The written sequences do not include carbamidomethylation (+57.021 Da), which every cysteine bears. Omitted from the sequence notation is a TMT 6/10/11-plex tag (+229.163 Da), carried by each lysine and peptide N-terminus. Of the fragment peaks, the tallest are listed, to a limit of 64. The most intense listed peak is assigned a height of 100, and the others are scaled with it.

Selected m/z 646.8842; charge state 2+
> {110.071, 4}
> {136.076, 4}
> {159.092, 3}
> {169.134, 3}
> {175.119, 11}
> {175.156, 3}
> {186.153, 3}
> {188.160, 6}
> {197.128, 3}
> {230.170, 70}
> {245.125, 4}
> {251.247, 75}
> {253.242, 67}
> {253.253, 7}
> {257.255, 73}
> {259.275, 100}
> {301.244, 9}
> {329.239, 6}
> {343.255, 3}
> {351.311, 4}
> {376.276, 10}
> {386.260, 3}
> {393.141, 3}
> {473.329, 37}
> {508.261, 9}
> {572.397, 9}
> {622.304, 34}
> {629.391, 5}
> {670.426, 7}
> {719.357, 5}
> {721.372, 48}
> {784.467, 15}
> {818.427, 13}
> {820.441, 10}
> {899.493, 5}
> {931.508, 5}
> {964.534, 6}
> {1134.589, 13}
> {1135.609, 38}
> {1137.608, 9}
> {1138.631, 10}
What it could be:
1) VGGYDVPK, high, 95%
Mods: only the fixed ones
Molecular formula: C54[13C]8H99N11[15N]2O16
Matched intensity: 28%
Cleavages seen: 5 of 7
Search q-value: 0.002
Stretches of unproven order: G3-D5
Ion assignments:
  376.28 y(1)+
  473.33 y(2)+
  572.40 y(3)+
  964.53 y(7)+
  329.24 b(1)+
  386.26 b(2)+
  721.37 b(5)+
  820.44 b(6)+
  301.24 a(1)+
  136.08 immonium Y
  230.17 intact tag
Further peaks fit a co-eluting peptide: YDNPVLVSR (2+, m/z 646.36): y(1)+ 175.12, b(2)+ 508.26, b(3)+ 622.30, y(6)+ 670.43, b(4)+ 719.36, y(7)+ 784.47, b(5)+ 818.43, y(8)+ 899.49, b(6)+ 931.51

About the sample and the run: Taxon: Mytilus galloprovincialis. The proteins underwent trypsin digestion. The peptides were measured on LTQ Orbitrap Elite.